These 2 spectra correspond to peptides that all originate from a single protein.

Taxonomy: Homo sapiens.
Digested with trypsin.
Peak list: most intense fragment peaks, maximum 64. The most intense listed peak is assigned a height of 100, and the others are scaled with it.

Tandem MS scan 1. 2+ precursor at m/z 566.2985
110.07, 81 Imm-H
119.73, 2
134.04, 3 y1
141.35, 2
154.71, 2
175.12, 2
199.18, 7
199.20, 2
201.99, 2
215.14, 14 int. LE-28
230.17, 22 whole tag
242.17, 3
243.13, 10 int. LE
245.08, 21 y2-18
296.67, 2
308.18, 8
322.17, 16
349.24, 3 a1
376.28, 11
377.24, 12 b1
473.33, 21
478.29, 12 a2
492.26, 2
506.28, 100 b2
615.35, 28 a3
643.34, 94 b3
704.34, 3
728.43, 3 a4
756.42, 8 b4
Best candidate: (tmt)-FEHLLED (0.90)

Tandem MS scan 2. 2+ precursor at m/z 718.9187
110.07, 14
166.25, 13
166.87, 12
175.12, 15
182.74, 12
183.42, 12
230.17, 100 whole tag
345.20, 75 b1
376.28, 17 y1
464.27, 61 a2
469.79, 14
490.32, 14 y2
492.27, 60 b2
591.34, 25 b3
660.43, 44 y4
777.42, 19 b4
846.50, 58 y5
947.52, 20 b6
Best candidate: (tmt)-DFVWGLNK(tmt) (0.99)

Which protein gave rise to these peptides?
Protein kinase C delta type (PRKCD, Q05655).

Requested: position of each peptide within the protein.
DFVWGLNK (177-184), FEHLLED (670-676).

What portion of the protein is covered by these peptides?
15 out of 676 residues (2%).